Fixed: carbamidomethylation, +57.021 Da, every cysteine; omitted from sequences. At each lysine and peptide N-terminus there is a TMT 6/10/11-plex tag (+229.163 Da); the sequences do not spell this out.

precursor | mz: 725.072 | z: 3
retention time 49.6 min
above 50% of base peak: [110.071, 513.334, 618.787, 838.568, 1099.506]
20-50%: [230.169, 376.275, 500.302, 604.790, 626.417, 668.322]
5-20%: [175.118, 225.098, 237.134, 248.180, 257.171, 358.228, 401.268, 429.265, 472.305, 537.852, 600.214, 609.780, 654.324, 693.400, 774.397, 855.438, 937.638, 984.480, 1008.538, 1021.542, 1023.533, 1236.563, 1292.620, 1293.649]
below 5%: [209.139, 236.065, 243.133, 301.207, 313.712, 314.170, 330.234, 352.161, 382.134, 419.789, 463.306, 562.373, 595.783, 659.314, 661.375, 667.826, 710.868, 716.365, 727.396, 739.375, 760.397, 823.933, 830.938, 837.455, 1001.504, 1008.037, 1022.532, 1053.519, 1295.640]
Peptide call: GAAAPEEEDHVLVLHK (firm, 99%)
Backbone bonds with an ion: 11 of 15 | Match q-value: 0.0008 | Order taken from the database: G1-A2, P5-E7, L12-V13
Assignments: b10^2 at 618.787, b9 at 1099.506, y2 at 513.334, H immonium at 110.071, y5 at 838.568, y3 at 626.417, y1 at 376.275, b4 at 500.302, b11^2 at 668.322, tag ion at 230.169, b3 at 429.265, y6 at 937.638, b8 at 984.480, b7 at 855.438, b13^2 at 774.397, internal-PEEED at 600.214, b10-H2O^2 at 609.780, b2 at 358.228, y7^2 at 537.852, a4 at 472.305, internal-HV at 237.134, b10 at 1236.563, y2^2 at 257.171, a3 at 401.268, internal-HV-CO at 209.139, y12^2 at 837.455, b11-H2O^2 at 659.314, b14^2 at 830.938, y3^2 at 313.712, y5^2 at 419.789, a2 at 330.234, internal-EDH at 382.134, internal-DHV at 352.161

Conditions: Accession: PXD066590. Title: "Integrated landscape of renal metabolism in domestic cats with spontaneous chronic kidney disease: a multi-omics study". In terms of species, the sample is from Felis catus. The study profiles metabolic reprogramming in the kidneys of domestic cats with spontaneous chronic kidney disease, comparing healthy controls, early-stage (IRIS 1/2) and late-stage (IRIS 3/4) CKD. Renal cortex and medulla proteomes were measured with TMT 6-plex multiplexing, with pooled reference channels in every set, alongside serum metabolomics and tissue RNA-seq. Sample conditions: material: kidney cortex. The enzyme used for digestion was trypsin. Measured on Orbitrap Fusion Lumos.